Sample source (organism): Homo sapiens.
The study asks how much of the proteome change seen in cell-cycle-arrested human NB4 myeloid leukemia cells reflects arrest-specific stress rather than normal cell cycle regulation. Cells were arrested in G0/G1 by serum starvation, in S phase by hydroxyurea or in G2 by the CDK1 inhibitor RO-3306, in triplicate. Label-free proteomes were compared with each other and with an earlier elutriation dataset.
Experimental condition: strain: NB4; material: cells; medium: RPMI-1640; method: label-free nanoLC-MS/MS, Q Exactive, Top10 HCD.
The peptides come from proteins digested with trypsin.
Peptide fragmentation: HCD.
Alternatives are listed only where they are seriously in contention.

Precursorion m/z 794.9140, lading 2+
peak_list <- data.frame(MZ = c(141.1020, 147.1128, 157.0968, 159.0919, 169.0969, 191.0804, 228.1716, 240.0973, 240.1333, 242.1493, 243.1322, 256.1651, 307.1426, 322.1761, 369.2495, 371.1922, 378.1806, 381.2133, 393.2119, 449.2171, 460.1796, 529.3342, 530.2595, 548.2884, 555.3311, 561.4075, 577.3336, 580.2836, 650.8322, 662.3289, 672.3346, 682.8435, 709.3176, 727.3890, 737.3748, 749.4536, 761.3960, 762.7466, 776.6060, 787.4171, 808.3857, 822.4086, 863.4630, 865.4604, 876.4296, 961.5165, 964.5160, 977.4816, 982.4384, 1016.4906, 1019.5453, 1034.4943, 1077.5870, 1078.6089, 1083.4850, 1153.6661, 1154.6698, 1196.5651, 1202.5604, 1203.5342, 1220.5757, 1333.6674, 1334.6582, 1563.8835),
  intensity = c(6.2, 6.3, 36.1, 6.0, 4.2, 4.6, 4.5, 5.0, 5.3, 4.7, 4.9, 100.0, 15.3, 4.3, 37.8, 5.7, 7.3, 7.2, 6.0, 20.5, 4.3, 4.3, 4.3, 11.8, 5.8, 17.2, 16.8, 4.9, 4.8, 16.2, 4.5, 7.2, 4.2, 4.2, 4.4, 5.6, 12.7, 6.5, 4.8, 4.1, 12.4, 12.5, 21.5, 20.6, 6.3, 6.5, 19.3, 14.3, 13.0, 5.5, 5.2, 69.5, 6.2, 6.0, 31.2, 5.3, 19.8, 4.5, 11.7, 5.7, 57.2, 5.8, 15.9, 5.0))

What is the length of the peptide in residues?
The peptide has 14 residues.

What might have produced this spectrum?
{"[Carbamyl]-LVIWGTDVNVAAC[Carbamidomethyl]K": "99%"}

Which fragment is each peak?
147.1128 y1 | 157.0968 b1 | 159.0919 immonium W | 228.1716 a2 | 242.1493 int. VAA | 256.1651 b2 | 307.1426 y2 | 369.2495 b3 | 378.1806 y3 | 449.2171 y4 | 460.1796 int. WGTD | 548.2884 y5 | 555.3311 b4 | 662.3289 y6 | 761.3960 y7 | 876.4296 y8 | 977.4816 y9 | 1016.4906 y10-H2O | 1034.4943 y10 | 1202.5604 y11-H2O | 1203.5342 y11-NH3 | 1220.5757 y11 | 1333.6674 y12

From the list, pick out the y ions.
y1, y2, y3, y4, y5, y6, y7, y8, y9, y10, y11 and y12.

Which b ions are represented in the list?
b1, b2, b3 and b4.

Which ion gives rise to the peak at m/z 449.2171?
The ion at m/z 449.2171 is y4, corresponding to the last 4 residues (AACK), charge 1+.

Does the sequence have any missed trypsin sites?
Zero.